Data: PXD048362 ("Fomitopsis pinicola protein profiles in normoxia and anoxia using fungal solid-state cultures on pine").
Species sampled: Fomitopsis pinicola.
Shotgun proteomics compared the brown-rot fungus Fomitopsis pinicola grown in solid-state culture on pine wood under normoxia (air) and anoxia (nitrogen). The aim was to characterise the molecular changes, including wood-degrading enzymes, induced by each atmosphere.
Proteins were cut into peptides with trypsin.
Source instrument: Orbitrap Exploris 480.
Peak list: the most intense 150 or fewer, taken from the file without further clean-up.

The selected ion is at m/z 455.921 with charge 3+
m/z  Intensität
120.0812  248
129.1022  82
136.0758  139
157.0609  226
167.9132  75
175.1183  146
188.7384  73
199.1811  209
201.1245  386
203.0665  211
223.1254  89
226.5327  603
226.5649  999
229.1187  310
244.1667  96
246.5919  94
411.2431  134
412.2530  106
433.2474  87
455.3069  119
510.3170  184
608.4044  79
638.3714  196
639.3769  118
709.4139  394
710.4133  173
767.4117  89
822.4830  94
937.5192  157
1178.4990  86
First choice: SDLIDLAQVHVR (prob. 99%)
Theoretical neutral mass: 1364.7412 Da
Share of listed intensity explained: 32%
Measured neutral mass: 1364.741 Da
Stretches of unproven order: S1-D2, H10-V11
Explained peaks: y6+ at 709.4139, b2+ at 203.0665, y5+ at 638.3714, y4+ at 510.3170, y6+ 13C at 710.4133, y8+ at 937.5192, y1+ at 175.1183, y3+ at 411.2431, y5+ 13C at 639.3769, int(LAQV) at 412.2530, y7+ at 822.4830